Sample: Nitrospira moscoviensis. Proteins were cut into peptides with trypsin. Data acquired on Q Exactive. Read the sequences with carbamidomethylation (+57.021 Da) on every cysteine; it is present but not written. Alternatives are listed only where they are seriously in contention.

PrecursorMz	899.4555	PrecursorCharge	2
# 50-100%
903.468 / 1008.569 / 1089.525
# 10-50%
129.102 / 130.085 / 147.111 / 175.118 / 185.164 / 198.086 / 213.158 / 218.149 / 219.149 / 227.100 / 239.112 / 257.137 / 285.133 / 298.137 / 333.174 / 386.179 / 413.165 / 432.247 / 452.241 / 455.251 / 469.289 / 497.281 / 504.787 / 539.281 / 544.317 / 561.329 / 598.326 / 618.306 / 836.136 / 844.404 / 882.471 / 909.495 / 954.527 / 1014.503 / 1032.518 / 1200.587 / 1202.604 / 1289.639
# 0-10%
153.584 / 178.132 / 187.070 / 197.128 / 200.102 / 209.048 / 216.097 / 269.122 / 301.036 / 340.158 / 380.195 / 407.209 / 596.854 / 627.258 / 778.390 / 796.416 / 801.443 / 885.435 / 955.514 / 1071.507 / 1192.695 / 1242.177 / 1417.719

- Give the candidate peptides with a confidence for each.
  - LVFHTWGLPEADVDAK	0.99

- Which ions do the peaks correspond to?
  147.111 = y1, 218.149 = y2, 333.174 = y3, 432.247 = y4, 618.306 = y6, 844.404 = y8, 1014.503 = y10, 1200.587 = y11, 213.158 = b2, 497.281 = b4, 598.326 = b5, 954.527 = b8, 129.102 = y1-H2O, 130.085 = y1-NH3, 185.164 = a2, 469.289 = a4, 298.137 = int. PEA, 386.179 = int. FHT, 413.165 = int. PEAD, 627.258 = int. PEADVD

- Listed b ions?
  b2, b4, b5 and b8.

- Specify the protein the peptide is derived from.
  CinA-like protein (cinA, A0A0K2GDC1), residues 195 to 210.